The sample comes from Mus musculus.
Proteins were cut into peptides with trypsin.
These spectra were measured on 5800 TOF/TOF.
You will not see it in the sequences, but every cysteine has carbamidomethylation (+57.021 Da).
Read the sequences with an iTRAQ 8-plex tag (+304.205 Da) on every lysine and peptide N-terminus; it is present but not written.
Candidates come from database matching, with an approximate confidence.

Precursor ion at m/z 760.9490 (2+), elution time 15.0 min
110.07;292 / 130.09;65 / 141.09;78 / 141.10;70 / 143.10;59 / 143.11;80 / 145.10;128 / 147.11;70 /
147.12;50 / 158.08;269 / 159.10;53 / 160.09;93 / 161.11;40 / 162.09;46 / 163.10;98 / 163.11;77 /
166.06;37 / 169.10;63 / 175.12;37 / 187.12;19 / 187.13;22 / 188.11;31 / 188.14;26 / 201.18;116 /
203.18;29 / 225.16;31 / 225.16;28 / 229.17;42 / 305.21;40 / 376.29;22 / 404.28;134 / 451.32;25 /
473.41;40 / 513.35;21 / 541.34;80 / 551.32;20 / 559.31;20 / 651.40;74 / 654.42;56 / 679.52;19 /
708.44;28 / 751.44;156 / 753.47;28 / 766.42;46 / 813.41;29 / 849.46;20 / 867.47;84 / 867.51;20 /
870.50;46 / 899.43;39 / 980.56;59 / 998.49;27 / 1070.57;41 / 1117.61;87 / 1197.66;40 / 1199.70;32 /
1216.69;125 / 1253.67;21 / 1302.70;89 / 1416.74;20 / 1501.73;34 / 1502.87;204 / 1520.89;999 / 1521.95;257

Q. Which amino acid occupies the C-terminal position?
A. Lysine, i.e. K.

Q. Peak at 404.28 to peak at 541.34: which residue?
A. The separation is 137.06, consistent with histidine (H) at residue mass 137.06.

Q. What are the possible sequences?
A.
#1 VHLTDAEK | 0.99

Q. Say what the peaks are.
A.
451.32 → y1
651.40 → y3
766.42 → y4
867.47 → y5
980.56 → y6
1117.61 → y7
559.31 → y7^2
404.28 → b1
541.34 → b2
654.42 → b3
870.50 → b5
1070.57 → b7
849.46 → y5-18
376.29 → a1
513.35 → a2
1520.89 → p
110.07 → immonium H
305.21 → whole tag

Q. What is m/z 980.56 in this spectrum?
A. The peak at m/z 980.56 belongs to y6, i.e. the last 6 residues (LTDAEK), charge 1+.